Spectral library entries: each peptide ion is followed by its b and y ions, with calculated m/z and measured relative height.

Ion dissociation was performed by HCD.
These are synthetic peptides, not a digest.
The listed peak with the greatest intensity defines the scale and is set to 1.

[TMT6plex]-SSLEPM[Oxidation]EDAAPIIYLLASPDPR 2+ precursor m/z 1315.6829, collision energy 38
175.119 -- 0.110 y1, 272.172 -- 1.000 y2
317.202 -- 0.050 b1, 404.234 -- 0.110 b2
517.318 -- 0.120 b3, 571.283 -- 0.020 y5
642.321 -- 0.010 y6, 646.361 -- 0.320 b4
743.414 -- 0.020 b5, 755.405 -- 0.010 y7
1031.552 -- 0.010 y9, 1134.519 -- 0.020 b8
1276.593 -- 0.020 b10, 1354.773 -- 0.030 y12
1496.847 -- 0.020 y14

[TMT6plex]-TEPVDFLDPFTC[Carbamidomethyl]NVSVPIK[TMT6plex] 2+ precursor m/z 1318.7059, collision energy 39
331.218 -- 0.140 b1, 376.276 -- 0.370 y1
460.260 -- 0.410 b2, 489.360 -- 0.040 y2
557.313 -- 0.050 b3, 586.413 -- 1.000 y3
656.382 -- 0.090 b4, 685.481 -- 0.090 y4
771.409 -- 0.440 b5, 871.581 -- 0.020 y6
918.477 -- 0.120 b6, 1031.561 -- 0.080 b7
1146.588 -- 0.360 b8, 1246.703 -- 0.010 y9
1390.709 -- 0.020 b10, 1490.824 -- 0.030 y11

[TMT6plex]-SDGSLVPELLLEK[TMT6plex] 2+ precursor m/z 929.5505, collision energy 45
317.202 -- 0.110 b1, 376.276 -- 0.280 y1
432.229 -- 0.390 b2, 487.310 -- 0.030 y6 2+
489.251 -- 0.190 b3, 505.318 -- 0.170 y2
576.283 -- 1.000 b4, 618.402 -- 0.140 y3
689.367 -- 0.680 b5, 731.486 -- 0.070 y4
788.435 -- 0.350 b6, 844.570 -- 0.040 y5
885.488 -- 0.010 b7, 973.613 -- 0.020 y6
1014.531 -- 0.080 b8, 1070.666 -- 0.100 y7
1127.615 -- 0.020 b9

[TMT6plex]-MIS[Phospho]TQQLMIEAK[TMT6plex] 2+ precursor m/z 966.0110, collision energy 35
361.211 -- 0.650 b1, 376.276 -- 1.000 y1
447.313 -- 0.580 y2, 474.295 -- 0.420 b2
576.355 -- 0.450 y3, 689.440 -- 0.480 y4
820.480 -- 0.300 y5, 933.564 -- 0.190 y6
1061.623 -- 0.140 y7, 1111.542 -- 0.060 b7
1189.681 -- 0.070 y8, 1290.729 -- 0.070 y9

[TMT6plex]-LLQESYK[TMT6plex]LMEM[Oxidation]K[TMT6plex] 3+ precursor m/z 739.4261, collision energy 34
343.254 -- 1.000 b1, 376.276 -- 0.420 y1
456.338 -- 0.480 b2, 523.311 -- 0.200 y2
584.397 -- 0.250 b3, 627.372 -- 0.090 y6 2+
652.354 -- 0.150 y3, 660.900 -- 0.900 b7 2+
708.903 -- 0.100 y7 2+, 713.440 -- 0.370 b4
752.419 -- 0.260 y8 2+, 782.962 -- 0.420 b9 2+
800.472 -- 0.090 b5, 816.941 -- 0.110 y9 2+
847.484 -- 0.410 b10 2+, 880.970 -- 0.150 y10 2+
896.478 -- 0.090 y5, 921.001 -- 0.060 b11 2+
937.512 -- 0.210 y11 2+, 963.535 -- 0.050 b6

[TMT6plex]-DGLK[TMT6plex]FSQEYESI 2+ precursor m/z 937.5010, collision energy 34
132.102 -- 0.070 y1, 219.134 -- 0.140 y2
345.197 -- 0.450 b1, 348.177 -- 0.010 y3
402.219 -- 0.080 b2, 515.303 -- 0.100 b3
553.834 -- 0.170 b6 2+, 617.863 -- 0.340 b7 2+
682.385 -- 1.000 b8 2+, 763.916 -- 0.460 b9 2+
828.438 -- 0.610 b10 2+, 871.954 -- 0.190 b11 2+
1019.629 -- 0.040 b5, 1106.661 -- 0.020 b6
1234.720 -- 0.020 b7, 1359.699 -- 0.010 y9
1363.762 -- 0.020 b8, 1529.805 -- 0.020 y11

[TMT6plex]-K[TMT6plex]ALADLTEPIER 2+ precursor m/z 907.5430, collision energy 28
175.119 -- 0.440 y1, 304.162 -- 0.030 y2
514.298 -- 0.820 y4, 586.376 -- 0.040 b7 2+
587.428 -- 0.260 b1, 643.341 -- 0.030 y5
650.897 -- 0.150 b8 2+, 658.465 -- 0.110 b2
699.424 -- 0.060 b9 2+, 744.389 -- 0.040 y6
755.966 -- 0.050 b10 2+, 771.549 -- 0.100 b3
820.487 -- 0.120 b11 2+, 842.586 -- 0.070 b4
857.473 -- 1.000 y7, 957.613 -- 0.800 b5
972.500 -- 0.070 y8, 1043.537 -- 0.060 y9
1070.697 -- 0.050 b6, 1156.621 -- 0.050 y10
1171.745 -- 0.040 b7, 1227.658 -- 0.120 y11
1300.788 -- 0.220 b8, 1639.967 -- 0.060 b11

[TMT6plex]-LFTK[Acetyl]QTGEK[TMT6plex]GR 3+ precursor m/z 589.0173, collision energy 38
175.119 -- 0.550 y1, 232.140 -- 0.110 y2
295.203 -- 0.380 y3 2+, 343.254 -- 0.690 b1
381.242 -- 0.070 b4 2+, 388.235 -- 0.130 y5 2+
438.759 -- 0.090 y6 2+, 490.323 -- 0.390 b2
587.841 -- 0.160 y8 2+, 591.370 -- 0.440 b3
638.365 -- 0.380 y9 2+, 711.899 -- 1.000 y10 2+
761.476 -- 0.450 b4, 767.456 -- 0.090 b9 2+
775.462 -- 0.220 y5, 795.966 -- 0.460 b10 2+
876.510 -- 0.170 y6, 889.534 -- 0.240 b5
1004.569 -- 0.170 y7, 1174.674 -- 0.120 y8

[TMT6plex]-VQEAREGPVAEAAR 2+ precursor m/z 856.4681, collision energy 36
175.119 -- 1.000 y1, 246.156 -- 0.080 y2
317.193 -- 0.770 y3, 329.239 -- 0.380 b1
446.236 -- 0.050 y4, 457.297 -- 0.210 b2
517.273 -- 0.080 y5, 563.802 -- 0.430 y11 2+
586.340 -- 0.370 b3, 598.335 -- 0.060 b9 2+
616.341 -- 0.030 y6, 628.323 -- 0.060 y12 2+
633.854 -- 0.080 b10 2+, 657.377 -- 0.130 b4
692.352 -- 0.070 y13 2+, 698.375 -- 0.360 b11 2+
713.394 -- 0.120 y7, 733.894 -- 0.340 b12 2+
769.412 -- 0.410 b13 2+, 770.416 -- 0.740 y8
813.478 -- 0.160 b5, 899.458 -- 0.250 y9
942.521 -- 0.230 b6, 999.542 -- 0.070 b7
1055.559 -- 0.040 y10, 1126.596 -- 0.160 y11
1255.639 -- 0.020 y12, 1266.700 -- 0.070 b10
1383.698 -- 0.040 y13, 1395.743 -- 0.370 b11
1466.780 -- 0.090 b12, 1537.817 -- 0.390 b13

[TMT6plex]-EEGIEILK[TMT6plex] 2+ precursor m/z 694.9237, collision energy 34
359.213 -- 0.730 b1, 376.276 -- 1.000 y1
488.255 -- 0.640 b2, 489.360 -- 0.640 y2
545.277 -- 0.400 b3, 602.444 -- 0.500 y3
658.361 -- 0.460 b4, 731.486 -- 0.540 y4
787.404 -- 0.700 b5, 844.570 -- 0.070 y5
900.488 -- 0.460 b6, 901.592 -- 0.270 y6
1013.572 -- 0.270 b7, 1030.635 -- 0.220 y7

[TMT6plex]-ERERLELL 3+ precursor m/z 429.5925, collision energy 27
132.102 -- 0.391 y1, 245.186 -- 0.087 y2
258.161 -- 0.054 b2 2+, 322.682 -- 0.022 b3 2+
400.732 -- 0.098 b4 2+, 457.274 -- 0.054 b5 2+
521.796 -- 1.000 b6 2+, 578.338 -- 0.489 b7 2+
772.456 -- 0.022 y6

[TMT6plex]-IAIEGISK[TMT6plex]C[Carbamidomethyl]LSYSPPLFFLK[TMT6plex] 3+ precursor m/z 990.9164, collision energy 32
343.254 -- 0.380 b1, 376.276 -- 0.430 y1
414.291 -- 0.310 b2, 489.360 -- 0.230 y2
497.320 -- 0.040 y6 2+, 527.375 -- 0.200 b3
545.847 -- 0.680 y7 2+, 589.363 -- 0.030 y8 2+
635.910 -- 0.190 b8 2+, 636.428 -- 0.310 y3
656.418 -- 0.230 b4, 713.440 -- 0.080 b5
715.926 -- 0.260 b9 2+, 772.468 -- 0.330 b10 2+
783.497 -- 0.180 y4, 815.984 -- 0.410 b11 2+
826.524 -- 0.110 b6, 896.581 -- 0.040 y5
897.515 -- 0.340 b12 2+, 913.556 -- 0.050 b7
941.031 -- 1.000 b13 2+, 989.558 -- 0.050 b14 2+
993.633 -- 0.230 y6, 1029.597 -- 0.040 y13 2+
1038.084 -- 0.020 b15 2+, 1073.113 -- 0.070 y14 2+
1090.686 -- 0.620 y7, 1094.626 -- 0.060 b16 2+
1129.655 -- 0.020 y15 2+, 1158.166 -- 0.130 y16 2+
1168.160 -- 0.060 b17 2+, 1177.718 -- 0.190 y8
1222.687 -- 0.070 y17 2+, 1241.695 -- 0.020 b18 2+
1279.229 -- 0.060 y18 2+, 1298.237 -- 0.020 b19 2+
1314.747 -- 0.120 y19 2+, 1340.782 -- 0.050 y9
1427.814 -- 0.070 y10, 1430.844 -- 0.010 b9
1540.898 -- 0.020 y11, 1794.024 -- 0.020 b12
1881.056 -- 0.030 b13

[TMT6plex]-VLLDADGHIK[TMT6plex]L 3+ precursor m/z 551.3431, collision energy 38
132.102 -- 0.010 y1, 245.184 -- 0.020 y2 2+
329.239 -- 0.160 b1, 370.255 -- 0.190 y4 2+
398.766 -- 0.160 y5 2+, 442.323 -- 0.190 b2
456.279 -- 0.030 y6 2+, 489.360 -- 1.000 y2
491.798 -- 0.080 y7 2+, 525.793 -- 0.270 b8 2+
549.311 -- 0.020 y8 2+, 555.407 -- 0.130 b3
582.335 -- 0.030 b9 2+, 602.444 -- 0.610 y3
605.853 -- 0.030 y9 2+, 662.395 -- 0.020 y10 2+
670.434 -- 0.460 b4, 739.503 -- 0.050 y4
741.471 -- 0.080 b5, 796.524 -- 0.050 y5
856.498 -- 0.330 b6, 911.551 -- 0.030 y6
913.519 -- 0.620 b7, 1050.578 -- 0.020 b8
1097.615 -- 0.020 y8